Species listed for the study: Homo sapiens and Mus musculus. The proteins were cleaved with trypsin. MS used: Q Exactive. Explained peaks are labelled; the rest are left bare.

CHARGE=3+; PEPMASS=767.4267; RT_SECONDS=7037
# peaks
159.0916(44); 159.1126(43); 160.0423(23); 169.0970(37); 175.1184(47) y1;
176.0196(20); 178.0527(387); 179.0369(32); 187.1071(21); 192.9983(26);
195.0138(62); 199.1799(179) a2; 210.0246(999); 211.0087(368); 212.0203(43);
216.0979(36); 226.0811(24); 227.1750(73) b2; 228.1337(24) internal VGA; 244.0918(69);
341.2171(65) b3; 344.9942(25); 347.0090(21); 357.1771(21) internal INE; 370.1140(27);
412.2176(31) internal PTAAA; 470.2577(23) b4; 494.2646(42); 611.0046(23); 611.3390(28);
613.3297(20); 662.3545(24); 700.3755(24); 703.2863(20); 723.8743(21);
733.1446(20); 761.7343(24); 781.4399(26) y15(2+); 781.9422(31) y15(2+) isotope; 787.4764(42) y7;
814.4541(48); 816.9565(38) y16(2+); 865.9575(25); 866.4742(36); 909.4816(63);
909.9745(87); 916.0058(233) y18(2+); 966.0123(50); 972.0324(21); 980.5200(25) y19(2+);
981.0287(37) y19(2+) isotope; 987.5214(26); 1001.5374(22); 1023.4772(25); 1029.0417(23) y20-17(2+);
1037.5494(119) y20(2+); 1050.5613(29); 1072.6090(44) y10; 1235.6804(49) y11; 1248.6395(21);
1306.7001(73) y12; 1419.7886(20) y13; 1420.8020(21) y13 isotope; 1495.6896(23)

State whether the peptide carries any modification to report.
No, none.

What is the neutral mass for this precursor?
Applying (m/z − 1.00728) × 3 yields 2299.258 Da.

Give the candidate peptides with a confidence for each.
1) IINEPTAAAIAYGLDKKVGAER 99%